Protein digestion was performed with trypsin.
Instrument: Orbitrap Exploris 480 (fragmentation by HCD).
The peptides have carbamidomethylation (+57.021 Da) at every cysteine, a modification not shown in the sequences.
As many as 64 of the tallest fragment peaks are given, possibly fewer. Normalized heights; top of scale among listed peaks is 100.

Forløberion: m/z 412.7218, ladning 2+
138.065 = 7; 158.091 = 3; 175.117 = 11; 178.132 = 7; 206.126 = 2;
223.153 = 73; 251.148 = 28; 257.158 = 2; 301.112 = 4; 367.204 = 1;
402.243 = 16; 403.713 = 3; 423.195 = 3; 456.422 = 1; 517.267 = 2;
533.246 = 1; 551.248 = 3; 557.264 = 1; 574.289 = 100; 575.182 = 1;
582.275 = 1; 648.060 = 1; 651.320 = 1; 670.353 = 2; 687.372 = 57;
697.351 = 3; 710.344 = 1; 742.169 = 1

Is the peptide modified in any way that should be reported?
The answer is no.

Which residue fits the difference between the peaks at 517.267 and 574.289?
They sit 57.022 apart, and that matches glycine (G) (residue mass 57.021).

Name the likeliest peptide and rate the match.
HIGDQVR
Estimated confidence: 99%

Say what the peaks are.
158.091 y1-NH3, 175.117 y1, 223.153 a2, 251.148 b2, 257.158 y2-NH3, 301.112 internal-GDQ, 402.243 y3, 403.713 precursor-H2O 2+, 423.195 b4, 517.267 y4, 533.246 b5-H2O, 551.248 b5, 557.264 y5-NH3, 574.289 y5, 687.372 y6

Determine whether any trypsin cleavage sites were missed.
Missed sites: 0.

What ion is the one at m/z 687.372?
Identity of m/z 687.372: y6 - the last 6 residues (IGDQVR), charge 1+.

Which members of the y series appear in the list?
y1, y3, y4, y5 and y6.